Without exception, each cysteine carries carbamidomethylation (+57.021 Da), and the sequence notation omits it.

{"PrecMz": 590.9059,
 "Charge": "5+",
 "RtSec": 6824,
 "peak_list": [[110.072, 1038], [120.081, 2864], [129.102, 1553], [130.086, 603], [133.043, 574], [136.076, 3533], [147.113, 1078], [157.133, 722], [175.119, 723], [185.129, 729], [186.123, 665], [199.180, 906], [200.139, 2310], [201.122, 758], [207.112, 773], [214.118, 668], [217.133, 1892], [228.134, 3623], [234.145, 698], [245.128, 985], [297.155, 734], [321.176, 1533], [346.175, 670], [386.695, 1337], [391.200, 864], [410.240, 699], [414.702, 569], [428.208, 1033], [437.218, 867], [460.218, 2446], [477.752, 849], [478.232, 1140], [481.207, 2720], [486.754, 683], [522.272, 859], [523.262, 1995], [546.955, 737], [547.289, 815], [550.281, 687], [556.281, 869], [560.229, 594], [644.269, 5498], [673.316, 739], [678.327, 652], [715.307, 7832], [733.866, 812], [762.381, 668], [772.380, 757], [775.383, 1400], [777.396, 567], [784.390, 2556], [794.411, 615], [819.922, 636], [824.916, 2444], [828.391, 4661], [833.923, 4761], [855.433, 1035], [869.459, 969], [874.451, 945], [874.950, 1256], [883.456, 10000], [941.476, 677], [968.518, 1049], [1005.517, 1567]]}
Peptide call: NNHGHIVTVASAAGHTVVPFLLAYCSSK - secure, 99%
Modifications: only the fixed ones | Theoretical neutral mass: 2949.4919 Da | Precursor mass error: +0.4 ppm | Share of listed intensity explained: 75% | Bonds covered: 18 of 27 | Source protein: Estradiol 17-beta-dehydrogenase 11 (Hsd17b11, Q9EQ06) | Residues: 162-189
Assignments: 110.07 imm H; 120.08 imm F; 129.10 y1-H2O; 130.09 y1-NH3; 133.04 imm C(cam); 136.08 imm Y; 147.11 y1; 157.13 internal LA-CO; 185.13 internal LA; 201.12 internal VT; 217.13 internal PF-CO; 234.15 y2; 245.13 internal PF; 321.18 y3; 386.70 b7++; 414.70 y7++; 437.22 b8++; 477.75 b9-H2O++; 481.21 y4; 486.75 b9++; 522.27 b10++; 523.26 b16+++; 556.28 b17+++; 560.23 b5; 644.27 y5; 673.32 b6; 715.31 y6; 733.87 b15++; 772.38 b7; 775.38 b16-H2O++; 784.39 b16++; 824.92 b17-H2O++; 828.39 y7; 833.92 b17++; 874.45 b18-H2O++; 874.95 b18-NH3++; 883.46 b18++; 941.48 y8; 1005.52 b20++

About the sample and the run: Source species: Mus musculus. Protease used: trypsin.